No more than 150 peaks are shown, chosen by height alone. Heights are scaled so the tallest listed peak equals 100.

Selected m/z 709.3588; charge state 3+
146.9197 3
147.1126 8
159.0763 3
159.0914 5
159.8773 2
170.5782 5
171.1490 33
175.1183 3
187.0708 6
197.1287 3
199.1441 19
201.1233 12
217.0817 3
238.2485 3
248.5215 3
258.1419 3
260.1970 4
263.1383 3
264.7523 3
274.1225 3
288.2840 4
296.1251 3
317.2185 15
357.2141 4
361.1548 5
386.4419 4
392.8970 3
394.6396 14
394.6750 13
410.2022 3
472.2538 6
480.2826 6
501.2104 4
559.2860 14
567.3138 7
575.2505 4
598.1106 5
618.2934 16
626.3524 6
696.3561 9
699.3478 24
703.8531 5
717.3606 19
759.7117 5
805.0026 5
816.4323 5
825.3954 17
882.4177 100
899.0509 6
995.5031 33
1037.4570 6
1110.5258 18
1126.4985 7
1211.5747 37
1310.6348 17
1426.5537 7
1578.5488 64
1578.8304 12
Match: VVSASC(cam)IVVTDIGEESYGLK (0.99)
PTMs: carbamidomethylation on C6; Molecular formula: C92H152N22O33S; Calculated mass: 2125.0613 Da; Intensity explained: 62%; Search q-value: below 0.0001; Protein match: 40S ribosomal protein S12 (G4VAJ9); Residues: 97-116; Taxon: Schistosoma mansoni; Observed mass: 2125.055 Da; Stretches of unproven order: S3-A4, S5-I7
Ions assigned: 147.1126 y1; 159.0763 int. SA; 171.1490 a2; 187.0708 int. GE; 199.1441 b2; 201.1233 int. VT; 217.0817 int. TD; 260.1970 y2; 274.1225 int. C(cam)I; 317.2185 y3; 357.2141 b4; 361.1548 int. SC(cam)I; 480.2826 y4; 567.3138 y5; 696.3561 y6; 699.3478 b7-H2O; 717.3606 b7; 816.4323 b8; 825.3954 y7; 882.4177 y8; 995.5031 y9; 1110.5258 y10; 1211.5747 y11; 1310.6348 y12

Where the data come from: Organism of origin: Schistosoma mansoni. Sample conditions: material: esophageal fragment of adult worm; time: adult, 45 days after mouse infection. The protein sample was treated with trypsin for digestion. Which instrument? Q Exactive HF.